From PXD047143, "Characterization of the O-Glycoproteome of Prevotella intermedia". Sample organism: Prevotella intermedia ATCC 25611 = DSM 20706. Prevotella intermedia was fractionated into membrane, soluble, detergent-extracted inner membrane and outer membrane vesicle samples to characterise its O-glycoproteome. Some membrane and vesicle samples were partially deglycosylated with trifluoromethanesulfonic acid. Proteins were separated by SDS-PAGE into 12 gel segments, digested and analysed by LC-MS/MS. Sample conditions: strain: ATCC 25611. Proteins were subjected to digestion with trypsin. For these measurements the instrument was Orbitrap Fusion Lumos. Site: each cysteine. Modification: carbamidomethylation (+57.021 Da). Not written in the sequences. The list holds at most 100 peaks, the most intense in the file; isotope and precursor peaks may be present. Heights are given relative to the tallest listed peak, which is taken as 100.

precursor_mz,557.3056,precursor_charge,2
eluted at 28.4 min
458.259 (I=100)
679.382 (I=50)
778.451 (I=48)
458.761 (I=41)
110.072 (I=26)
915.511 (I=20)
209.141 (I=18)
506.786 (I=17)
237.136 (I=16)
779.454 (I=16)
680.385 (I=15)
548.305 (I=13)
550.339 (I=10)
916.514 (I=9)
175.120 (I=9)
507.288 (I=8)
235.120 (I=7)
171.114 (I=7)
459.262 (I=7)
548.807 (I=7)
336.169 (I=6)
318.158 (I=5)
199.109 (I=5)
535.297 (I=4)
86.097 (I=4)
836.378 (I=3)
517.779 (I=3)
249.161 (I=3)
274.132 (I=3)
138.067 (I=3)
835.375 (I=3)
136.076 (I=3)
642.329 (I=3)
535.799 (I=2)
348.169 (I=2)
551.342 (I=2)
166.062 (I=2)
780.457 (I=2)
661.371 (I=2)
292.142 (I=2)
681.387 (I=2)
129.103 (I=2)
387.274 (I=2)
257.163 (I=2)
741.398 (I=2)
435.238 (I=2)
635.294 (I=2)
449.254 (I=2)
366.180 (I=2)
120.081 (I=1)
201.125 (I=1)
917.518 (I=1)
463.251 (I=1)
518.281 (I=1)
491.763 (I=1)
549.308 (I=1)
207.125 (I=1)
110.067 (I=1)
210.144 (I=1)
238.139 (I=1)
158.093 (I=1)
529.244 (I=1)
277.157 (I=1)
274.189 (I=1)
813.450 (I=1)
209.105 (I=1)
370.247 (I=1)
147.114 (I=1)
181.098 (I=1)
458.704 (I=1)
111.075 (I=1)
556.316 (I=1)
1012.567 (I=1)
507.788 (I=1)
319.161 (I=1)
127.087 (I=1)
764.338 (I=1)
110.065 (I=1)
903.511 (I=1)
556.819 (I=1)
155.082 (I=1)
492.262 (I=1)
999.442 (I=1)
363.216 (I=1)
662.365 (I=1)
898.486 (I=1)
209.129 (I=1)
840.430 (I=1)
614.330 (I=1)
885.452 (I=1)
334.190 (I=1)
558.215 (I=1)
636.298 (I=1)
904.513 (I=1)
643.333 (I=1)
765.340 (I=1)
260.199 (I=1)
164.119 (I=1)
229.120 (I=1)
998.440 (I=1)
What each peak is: y1 +R (175.12) | y2 +V (274.19) | y3 +L (387.27) | y4 +Y (550.34) | y5 +E (679.38) | y6 +V (778.45) | y7 +H (915.51) | y7^2+ (458.26) | y8 +P (1012.57) | y8^2+ (506.79) | b2 +TP (199.11) | b3 +H (336.17) | b4 +V (435.24) | b7 +EYL (840.43) | y1-NH3 (158.09) | y2-NH3 (257.16) | y3-NH3 (370.25) | y5-H2O (661.37) | y7-NH3 (898.49) | y7-H2O^2+ (449.25) | b2-H2O (181.10) | b3-H2O (318.16) | a2 (171.11) | p-H2O^2+ (548.31) | internal VE-CO (201.13) | internal PH-CO (207.13) | internal HV-CO (209.14) | internal VE (229.12) | internal PH (235.12) | internal HV (237.14) | internal YL-CO (249.16) | internal YL (277.16) | internal PHV (334.19) | internal HVE-H2O (348.17) | internal HVE (366.18) | internal HVEY (529.24) | imm. L/I (86.10) | imm. H (110.07) | imm. Y (136.08) | imm. H 13C (111.08) | internal HV-CO 13C (210.14) | internal HV 13C (238.14) | b3-H2O 13C (319.16) | y7^2+ 13C (458.76) | y7^2+ 13C2 (459.26) | y8^2+ 13C (507.29) | y8^2+ 13C2 (507.79) | p-H2O^2+ 13C (548.81) | p-H2O^2+ 13C2 (549.31) | y4 13C (551.34) | y5 13C (680.39) | y5 13C2 (681.39) | y6 13C (779.45) | y6 13C2 (780.46) | y7 13C (916.51) | y7 13C2 (917.52)
Peptide: TPHVEYLVR (99%)
Modifications: none; Formula: C51H80N14O14; Precursor mass error: -1.1 ppm; Intensity explained: 89%; Organism: Prevotella intermedia; Stretches of unproven order: none